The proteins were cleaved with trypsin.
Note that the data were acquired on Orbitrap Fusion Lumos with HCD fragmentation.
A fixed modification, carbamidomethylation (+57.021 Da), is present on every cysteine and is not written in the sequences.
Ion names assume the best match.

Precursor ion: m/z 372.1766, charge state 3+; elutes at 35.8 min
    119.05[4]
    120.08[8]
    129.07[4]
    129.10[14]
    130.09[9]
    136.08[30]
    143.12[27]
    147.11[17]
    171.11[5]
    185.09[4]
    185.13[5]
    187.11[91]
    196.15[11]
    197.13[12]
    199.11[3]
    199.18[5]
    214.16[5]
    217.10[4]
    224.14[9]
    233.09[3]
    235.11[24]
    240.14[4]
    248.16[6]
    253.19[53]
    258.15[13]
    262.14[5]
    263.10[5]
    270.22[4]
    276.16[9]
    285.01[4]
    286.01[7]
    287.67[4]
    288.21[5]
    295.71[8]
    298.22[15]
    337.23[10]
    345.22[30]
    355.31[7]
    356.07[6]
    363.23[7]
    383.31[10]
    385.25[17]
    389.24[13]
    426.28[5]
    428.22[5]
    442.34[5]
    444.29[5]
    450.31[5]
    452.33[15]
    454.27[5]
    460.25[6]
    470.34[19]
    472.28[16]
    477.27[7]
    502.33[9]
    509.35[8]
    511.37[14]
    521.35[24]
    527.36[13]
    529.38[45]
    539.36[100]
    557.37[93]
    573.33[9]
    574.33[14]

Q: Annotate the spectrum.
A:
147.11 y1 +K
262.14 y2 +D
477.27 y4 +SK
574.33 y5 +P
287.67 y5^2+
129.10 y1-H2O
130.09 y1-NH3
187.11 y3-NH3^2+
460.25 y4-NH3
120.08 Imm-F
136.08 Imm-Y

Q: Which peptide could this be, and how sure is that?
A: YDFDPSKDK
Est. probability: 95%

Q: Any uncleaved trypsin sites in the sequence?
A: Uncut after K7; total 1.

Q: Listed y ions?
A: y1, y2, y4 and y5.

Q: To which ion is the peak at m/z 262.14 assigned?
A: Peak m/z 262.14 -> y2: the last 2 residues (DK), charge 1+.